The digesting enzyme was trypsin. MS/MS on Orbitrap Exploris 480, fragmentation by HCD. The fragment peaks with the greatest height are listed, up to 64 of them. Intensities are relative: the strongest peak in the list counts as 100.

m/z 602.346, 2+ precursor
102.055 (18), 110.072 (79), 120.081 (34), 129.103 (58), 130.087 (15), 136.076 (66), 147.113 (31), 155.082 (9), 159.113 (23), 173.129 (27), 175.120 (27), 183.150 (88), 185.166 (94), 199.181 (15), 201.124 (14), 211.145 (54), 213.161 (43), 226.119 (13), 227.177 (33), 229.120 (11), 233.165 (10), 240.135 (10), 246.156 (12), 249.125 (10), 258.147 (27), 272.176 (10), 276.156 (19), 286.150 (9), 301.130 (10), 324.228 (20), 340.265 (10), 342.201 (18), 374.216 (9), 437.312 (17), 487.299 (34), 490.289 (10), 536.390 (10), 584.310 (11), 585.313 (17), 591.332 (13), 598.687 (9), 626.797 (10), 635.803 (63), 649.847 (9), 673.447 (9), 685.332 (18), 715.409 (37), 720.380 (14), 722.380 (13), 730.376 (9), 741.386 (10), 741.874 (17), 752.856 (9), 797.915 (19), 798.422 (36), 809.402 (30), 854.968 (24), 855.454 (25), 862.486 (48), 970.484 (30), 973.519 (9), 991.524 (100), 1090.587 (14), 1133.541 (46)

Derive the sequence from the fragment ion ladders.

The precursor is at m/z 602.346, its charge is 2+, and its neutral mass is 1202.677 Da.

Beginning at water plus a proton (19.018), read the y ions from the C-terminus:
y1 175.120: +156.102 = R
y2 246.156: +71.036 = A
y3 374.216: +128.060 = Q
y4 487.299: +113.083 = L/I
y6 715.409: +228.110 = possibly D + L/I, or E + V, or M + P
y7 862.486: +147.077 = F
y8 991.524: +129.038 = E
y9 1090.587: +99.063 = V
Remaining mass between the last y ion and MH+: 113.10 = L/I

b ions read from the N-terminal end; the starting point is a proton (1.007):
b2 213.161: +212.154 = possibly L/I + V
b3 342.201: +129.040 = E

These steps get as far as LVEF{228.110}LQAR, leaving the gaps open. Read L as L or I.

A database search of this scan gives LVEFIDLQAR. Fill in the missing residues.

- ID: calculated 228.111, observed 228.110
Its calculated mass is 1202.666 Da, and the precursor gives 1202.677.

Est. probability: 0.99
Peak assignments: y1 at 175.120 | y2 at 246.156 | y3 at 374.216 | y4 at 487.299 | y6 at 715.409 | y7 at 862.486 | y8 at 991.524 | y9 at 1090.587 | b2 at 213.161 | b3 at 342.201 | y5-H2O at 584.310 | y8-H2O at 973.519 | a2 at 185.166 | imm E at 102.055 | imm F at 120.081